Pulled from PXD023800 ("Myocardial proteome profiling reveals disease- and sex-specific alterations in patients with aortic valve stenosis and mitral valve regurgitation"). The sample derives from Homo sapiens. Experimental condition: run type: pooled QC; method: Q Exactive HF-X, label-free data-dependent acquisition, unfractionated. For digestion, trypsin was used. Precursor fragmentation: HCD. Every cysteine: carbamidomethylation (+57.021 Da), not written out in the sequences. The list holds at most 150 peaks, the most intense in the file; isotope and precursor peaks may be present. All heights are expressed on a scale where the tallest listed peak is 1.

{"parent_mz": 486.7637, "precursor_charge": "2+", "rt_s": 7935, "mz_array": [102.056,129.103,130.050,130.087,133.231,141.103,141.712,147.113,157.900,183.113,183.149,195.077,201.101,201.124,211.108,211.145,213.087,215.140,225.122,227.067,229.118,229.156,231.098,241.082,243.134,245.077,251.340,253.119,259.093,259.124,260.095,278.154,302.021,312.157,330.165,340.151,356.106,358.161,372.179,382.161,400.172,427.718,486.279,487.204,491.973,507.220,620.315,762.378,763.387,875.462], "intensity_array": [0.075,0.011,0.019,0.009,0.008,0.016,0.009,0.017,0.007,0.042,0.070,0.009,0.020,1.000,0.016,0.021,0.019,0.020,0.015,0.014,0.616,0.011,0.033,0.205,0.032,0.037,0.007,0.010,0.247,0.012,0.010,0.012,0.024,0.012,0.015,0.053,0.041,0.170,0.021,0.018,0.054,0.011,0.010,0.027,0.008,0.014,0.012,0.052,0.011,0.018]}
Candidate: PIAAINDMK [0.85]
Mods: none; Monoisotopic mass: 971.5110 Da; Error: +1.9 ppm; Intensity explained: 8%; Cleavages seen: 6 of 8; Organism: Homo sapiens; Precursor neutral mass: 971.513 Da
Peak assignments:
- y1 +K, 147.113
- y2 +M, 278.154
- y4 +ND, 507.220
- y5 +I, 620.315
- y7 +AA, 762.378
- y8 +I, 875.462
- b2 +PI, 211.145
- y1-H2O, 129.103
- y1-NH3, 130.087
- a2, 183.149
- y7+i, 763.387